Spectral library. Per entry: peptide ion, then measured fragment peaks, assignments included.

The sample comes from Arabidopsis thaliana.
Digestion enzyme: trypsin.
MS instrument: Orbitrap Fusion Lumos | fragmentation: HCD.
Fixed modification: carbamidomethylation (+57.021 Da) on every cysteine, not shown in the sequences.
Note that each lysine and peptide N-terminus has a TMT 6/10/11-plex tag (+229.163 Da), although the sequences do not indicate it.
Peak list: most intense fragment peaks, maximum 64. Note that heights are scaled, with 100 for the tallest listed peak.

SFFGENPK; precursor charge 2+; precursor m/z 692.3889
110.071 10
112.153 3
116.941 3
120.081 7 Imm-F
122.321 3
136.075 5
147.795 3
163.763 4
176.160 10
178.307 51
178.317 25
190.134 5
210.704 4
230.171 100 tag ion
248.181 15
315.260 5
317.203 25 b1
343.255 7
376.277 44 y1
387.264 5
403.080 5
436.278 9 a2
464.272 25 b2
473.330 51 y2
475.345 12
489.362 6
577.398 11
587.374 19 y3
595.264 8
611.340 9 b3
634.330 7
641.927 7
642.429 65
658.880 11
659.382 17
659.885 53
683.375 9
683.880 11 p-NH3 2+
716.415 6 y4
769.412 9 a5
773.437 22 y5
779.385 5
789.470 9
797.405 23 b5
841.520 6
911.446 34 b6
920.507 12 y6
1067.583 8 y7
1126.726 7
1128.735 6
1154.608 12
1161.637 7
1188.551 7
1208.609 7
1210.621 8
1225.648 21
1226.650 39
1227.649 40
1229.655 23
1230.643 8
P(correct): 99%

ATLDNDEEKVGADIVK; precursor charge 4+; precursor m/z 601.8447
148.645 4
178.309 12
201.124 7
230.077 5 DN internal
230.170 30 tag ion
244.093 6 GAD internal
245.077 4 DE internal
248.181 3
301.208 6 b1
313.244 4
328.078 4
330.271 7
343.162 5 LDN internal
376.276 81 y1
402.256 16 b2
430.223 7
474.343 5
475.345 100 y2
483.907 4
486.590 4
487.308 13 EK internal
489.268 6
505.320 17
515.340 22 b3
545.811 3
572.640 5
588.429 19 y3
616.352 6 EEK internal
618.403 12
630.367 33 b4
644.424 9 y8 2+
667.847 3
699.942 3 y9-H2O 2+
700.423 7
703.456 20 y4
708.947 14 y9 2+
723.897 8
725.359 23
728.889 5 b9-H2O 2+
729.384 10 b9-NH3 2+
737.894 50 b9 2+
744.410 11 b5
773.446 5
773.458 6
774.489 6 y5
787.429 17 b10 2+
789.880 24
815.940 12 b11 2+
829.464 5
830.981 3 y11 2+
831.513 18 y6
838.404 3
842.417 5 b6-NH3
851.457 11 b12 2+
859.437 27 b6
899.967 6 b13-H2O 2+
900.462 12 b13-NH3 2+
908.471 6
908.971 86 b13 2+
930.582 5 y7
958.503 4
965.514 6 b14 2+
971.454 3 b7-NH3
988.478 7 b7
P(correct): 99%

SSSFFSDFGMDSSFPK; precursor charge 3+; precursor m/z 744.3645
120.081 46 Imm-F
136.076 7
159.091 3
175.119 4
178.305 4
178.314 9
183.149 3
203.066 3 SD internal
211.144 2
226.118 3
227.102 3
230.170 21 tag ion
235.108 3 SF internal
237.168 7 y2 2+
245.076 3
304.096 3 GMD internal
314.135 4
317.202 3 b1
332.124 3
376.276 26 y1
393.206 4
447.313 4
451.165 4 DFGM internal
473.329 100 y2
491.266 6 b3
522.267 3
530.349 3
562.342 4
563.303 4
591.371 4
596.282 4
620.327 3 b4-H2O
620.397 13 y3
638.335 28 b4
657.413 5
688.420 3
690.326 4
707.429 10 y4
715.397 9
723.721 3
729.735 3
748.419 4
757.410 4 a5
785.403 14 b5
787.421 3
794.461 9 y5
834.961 4
872.435 9 b6
879.464 3
890.474 8
909.489 7 y6
928.492 2
969.453 3 b7-H2O
987.462 49 b7
1001.527 3
1037.043 3
1037.544 8
1076.555 3
1106.533 2 a8
1134.531 10 b8
1191.552 20 b9
1322.589 2 b10
1593.674 3 b13-H2O
1957.489 3
P(correct): 99%

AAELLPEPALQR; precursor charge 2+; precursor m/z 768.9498
136.075 20
138.055 13
169.097 7 PA internal
175.119 33 y1
176.160 6
178.309 77
204.087 10
227.103 6 PE internal
230.170 100 tag ion
243.145 11
248.181 17
273.212 10 a1
282.182 7 PAL internal
301.207 22 b1
332.479 6
343.254 10
357.946 6
372.244 19 b2
376.276 33
410.241 8 PALQ internal
414.291 7
466.804 12
473.295 9 a3
473.330 23
500.291 7
501.288 51 b3
508.262 12
526.271 6
529.355 8
567.323 15 y5-NH3
584.353 72 y5
586.378 8 a4
595.293 19
605.295 25
614.372 71 b4
656.456 9
672.412 6
699.461 10 a5
727.456 94 b5
731.442 7
736.405 29
736.939 37
737.381 16
741.342 14
743.417 27
759.947 14 p-H2O 2+
778.478 7
810.448 64 y7
814.448 10
923.529 22 y8
932.596 12
953.552 38 b7
994.480 8
1036.615 27 y9
1093.551 12
1121.646 8 b9
1165.659 19 y10
1194.635 11
1236.698 24 y11
1307.728 29
1362.758 13
1378.756 27
1379.766 74
1381.768 36
P(correct): 99%

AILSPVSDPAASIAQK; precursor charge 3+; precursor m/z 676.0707
136.075 9
141.102 11 PA-CO internal
148.630 8
148.639 11
148.649 17
148.658 8
148.666 6
169.097 15 PA internal
175.119 9
178.309 24
230.170 35 tag ion
240.134 10 PAA internal
258.108 6
309.156 17
327.166 8 PAAS internal
347.228 9
356.233 6
376.276 57 y1
405.767 11
414.291 13 b2
416.234 7
432.235 14
433.588 7
433.923 14
473.329 8
480.935 13
481.269 23
487.308 7 y2-NH3
489.360 18
504.334 40 y2
511.215 7
513.288 8
518.964 8
527.375 19 b3
555.324 13
563.302 9
568.308 9
575.372 100 y3
590.844 8
596.398 19 b4-H2O
614.407 51 b4
615.349 9
618.403 14
648.357 22
659.356 10
688.456 18 y4
689.444 10
721.400 16
758.427 7
775.488 36 y5
777.946 7
810.530 24 b6
846.527 11 y6
865.413 13
873.453 22
897.561 13 b7
919.450 7
950.561 7
951.565 10
994.580 10 b8-H2O
1012.589 85 b8
1014.610 11 y8
1106.558 7
1320.737 13 b12-H2O
P(correct): 99%

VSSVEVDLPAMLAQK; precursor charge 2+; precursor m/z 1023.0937
113.675 4
159.092 8
175.119 5
175.156 5
178.312 41
213.086 4
215.650 3
229.118 4 VE internal
230.065 5
230.170 78 tag ion
248.181 6
300.138 6 PAM internal
301.244 22 a1
329.239 30 b1
372.282 4
376.277 37 y1
400.277 10
412.171 5
413.224 4 LPAM internal
416.271 14 b2
471.349 6
475.310 5 a3
484.259 4 PAMLA internal
485.293 9 b3-H2O
487.307 4 y2-NH3
499.345 17
503.304 21 b3
504.336 28 y2
563.300 4
574.376 11 a4
575.373 32 y3
602.372 21 b4
688.457 19 y4
703.421 8 a5
709.486 7
710.487 8
731.416 51 b5
776.942 4
808.546 4
809.554 5
819.497 15 y5
830.481 20 b6
890.534 5 y6
944.515 6
945.511 100 b7
987.588 70 y7
1000.584 4
1014.086 6 p-H2O 2+
1030.604 5 a8
1058.595 45 b8
1100.672 36 y8
1163.236 4
1215.697 20 y9
1226.684 8 b10
1314.768 9 y10
1357.725 10 b11
1443.819 10 y11
1470.797 6
1541.835 5 b13
1542.867 6 y12
1629.911 5 y13
1716.949 9 y14
1888.043 11
1890.039 8
P(correct): 99%